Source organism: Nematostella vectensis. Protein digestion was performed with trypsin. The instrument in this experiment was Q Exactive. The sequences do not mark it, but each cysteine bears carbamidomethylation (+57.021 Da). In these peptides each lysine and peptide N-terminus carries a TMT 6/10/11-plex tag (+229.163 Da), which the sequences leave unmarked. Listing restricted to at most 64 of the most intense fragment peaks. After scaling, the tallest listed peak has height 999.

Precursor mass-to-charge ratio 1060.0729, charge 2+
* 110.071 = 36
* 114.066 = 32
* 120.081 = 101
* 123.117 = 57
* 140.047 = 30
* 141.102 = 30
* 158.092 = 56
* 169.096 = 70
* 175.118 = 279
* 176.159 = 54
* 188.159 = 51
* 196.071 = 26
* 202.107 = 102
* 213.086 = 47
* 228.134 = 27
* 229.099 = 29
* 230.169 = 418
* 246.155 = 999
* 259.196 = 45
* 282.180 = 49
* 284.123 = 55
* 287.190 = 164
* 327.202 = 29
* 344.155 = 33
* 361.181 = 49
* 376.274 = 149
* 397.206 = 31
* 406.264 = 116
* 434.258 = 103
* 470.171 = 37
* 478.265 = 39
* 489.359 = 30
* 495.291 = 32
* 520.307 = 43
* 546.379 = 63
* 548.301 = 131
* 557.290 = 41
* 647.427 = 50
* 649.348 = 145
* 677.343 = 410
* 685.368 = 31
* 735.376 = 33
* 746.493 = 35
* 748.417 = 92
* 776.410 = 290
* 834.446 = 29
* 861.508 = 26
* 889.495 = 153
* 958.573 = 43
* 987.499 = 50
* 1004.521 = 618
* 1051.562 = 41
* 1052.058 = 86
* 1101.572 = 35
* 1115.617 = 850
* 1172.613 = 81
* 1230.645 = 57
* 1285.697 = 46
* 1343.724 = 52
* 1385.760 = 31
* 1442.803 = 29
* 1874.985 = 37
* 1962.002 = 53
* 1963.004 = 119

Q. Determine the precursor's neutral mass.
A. That works out to 2118.131 Da: (m/z − 1.00728) × 2.

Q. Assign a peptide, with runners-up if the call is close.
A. GFNEVIDPALVNIFDAR
Confidence: 99%

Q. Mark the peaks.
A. {"120.081": "Imm-F", "141.102": "PA-CO internal", "158.092": "y1-NH3+", "169.096": "PA internal", "175.118": "y1+", "213.086": "DP internal", "228.134": "NI internal", "230.169": "whole tag", "246.155": "y2+", "259.196": "a1+", "282.180": "PAL internal", "284.123": "DPA internal", "287.190": "b1+", "327.202": "LVN internal", "344.155": "y3-NH3+", "361.181": "y3+", "397.206": "IDPA internal", "406.264": "a2+", "434.258": "b2+", "495.291": "PALVN internal", "520.307": "a3+", "548.301": "b3+", "649.348": "a4+", "677.343": "b4+", "735.376": "y6+", "748.417": "a5+", "776.410": "b5+", "834.446": "y7+", "889.495": "b6+", "987.499": "b7-NH3+", "1004.521": "b7+", "1051.562": "precursor-NH3++", "1052.058": "precursor-NH3++ M+1", "1101.572": "b8+", "1115.617": "y10+", "1172.613": "b9+", "1230.645": "y11+", "1285.697": "b10+", "1343.724": "y12+", "1442.803": "y13+"}

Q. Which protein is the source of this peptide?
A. HECT-type E3 ubiquitin transferase (NEMVEDRAFT_v1g33527, A7RG94), residues 195 to 211.

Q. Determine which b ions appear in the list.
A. b1, b2, b3, b4, b5, b6, b7, b8, b9 and b10.

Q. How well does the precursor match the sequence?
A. Taking 1060.0729 as the calculated m/z, the error equals 0.0 ppm.